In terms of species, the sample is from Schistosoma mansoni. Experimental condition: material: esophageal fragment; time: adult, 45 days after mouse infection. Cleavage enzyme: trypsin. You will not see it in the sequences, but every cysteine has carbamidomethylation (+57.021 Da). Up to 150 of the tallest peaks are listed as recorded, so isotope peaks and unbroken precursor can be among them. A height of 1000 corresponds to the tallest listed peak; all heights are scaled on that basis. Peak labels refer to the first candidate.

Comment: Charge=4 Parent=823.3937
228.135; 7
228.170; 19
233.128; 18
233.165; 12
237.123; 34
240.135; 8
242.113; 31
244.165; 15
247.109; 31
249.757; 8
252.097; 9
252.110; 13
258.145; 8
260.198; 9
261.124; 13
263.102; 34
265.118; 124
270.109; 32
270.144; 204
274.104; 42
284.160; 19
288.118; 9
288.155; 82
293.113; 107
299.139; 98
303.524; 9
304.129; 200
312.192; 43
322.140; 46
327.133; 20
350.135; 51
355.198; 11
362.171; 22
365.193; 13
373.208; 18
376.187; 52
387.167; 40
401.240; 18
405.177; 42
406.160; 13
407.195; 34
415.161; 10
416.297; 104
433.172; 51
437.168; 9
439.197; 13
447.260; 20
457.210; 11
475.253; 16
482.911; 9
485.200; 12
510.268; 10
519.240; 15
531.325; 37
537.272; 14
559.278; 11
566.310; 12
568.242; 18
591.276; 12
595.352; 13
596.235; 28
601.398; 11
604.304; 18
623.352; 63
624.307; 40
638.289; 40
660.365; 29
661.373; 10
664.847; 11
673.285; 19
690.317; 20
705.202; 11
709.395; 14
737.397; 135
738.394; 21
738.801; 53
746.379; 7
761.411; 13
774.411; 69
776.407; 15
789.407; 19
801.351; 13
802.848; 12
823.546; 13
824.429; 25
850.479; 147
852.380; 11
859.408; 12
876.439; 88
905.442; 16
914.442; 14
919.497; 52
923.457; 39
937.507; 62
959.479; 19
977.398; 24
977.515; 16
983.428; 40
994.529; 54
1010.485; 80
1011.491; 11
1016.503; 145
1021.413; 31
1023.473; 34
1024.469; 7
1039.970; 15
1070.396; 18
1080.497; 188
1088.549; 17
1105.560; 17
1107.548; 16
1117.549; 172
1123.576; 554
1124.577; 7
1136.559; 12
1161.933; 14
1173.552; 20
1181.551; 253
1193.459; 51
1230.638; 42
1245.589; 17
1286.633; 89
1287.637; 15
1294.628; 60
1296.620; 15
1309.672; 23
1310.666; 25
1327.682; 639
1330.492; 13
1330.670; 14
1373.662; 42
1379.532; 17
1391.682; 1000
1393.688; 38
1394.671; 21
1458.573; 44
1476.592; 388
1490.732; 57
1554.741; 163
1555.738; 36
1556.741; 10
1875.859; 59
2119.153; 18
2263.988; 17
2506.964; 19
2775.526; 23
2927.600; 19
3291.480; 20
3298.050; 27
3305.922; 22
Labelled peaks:
ion	m/z
internal NL	228.135
internal YP-CO	233.128
internal TY-CO	237.123
internal LSG-H2O	240.135
internal TY-H2O	247.109
internal HN	252.110
internal LSG	258.145
y2	260.198
internal YP	261.124
internal TY	265.118
internal EGT-H2O	270.109
internal SGE	274.104
b3-H2O	284.160
internal EGT	288.118
internal EY	293.113
internal YY-CO	299.139
internal GTY-H2O	304.129
internal PLT	312.192
internal GTY	322.140
internal YY	327.133
internal GEY	350.135
b4-H2O	355.198
internal LHN	365.193
b4	373.208
y3	416.297
internal SGEY	437.168
internal YPLT	475.253
internal GTYY	485.200
y4	531.325
internal YYPL	537.272
y10-CH4SO++	559.278
y10++	591.276
a6	595.352
b6	623.352
y5	660.365
y5 isotope	661.373
a7	709.395
b7	737.397
b7 isotope	738.394
y6	789.407
b8	850.479
y14++	859.408
y7	876.439
b9-H2O	919.497
b9	937.507
y8-CH4SO	959.479
b10	994.529
y9-CH4SO	1016.503
y8	1023.473
y8 isotope	1024.469
y9	1080.497
b11-H2O	1105.560
y10-CH4SO	1117.549
b11	1123.576
b11 isotope	1124.577
y10	1181.551
y11-CH4SO	1230.638
b12	1286.633
b12 isotope	1287.637
y11	1294.628
y12-CH4SO	1327.682
y12-H2O	1373.662
y12	1391.682
y13	1554.741
y13 isotope	1555.738
y13 2nd isotope	1556.741
y16	1875.859
Interpretation: ISTALHNLSGEYEGTYYPLTGM(ox)SEEDRIK (almost certain, 99%)
PTMs: oxidation on M22
Chemical formula: C143H220N36O51S
Calculated monoisotopic mass: 3289.5449 Da
Matched intensity: 68%
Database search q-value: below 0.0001
Neutral mass: 3289.546 Da
Order not shown by the fragments: I1-A4, L5-H6, G14-T15, I28-K29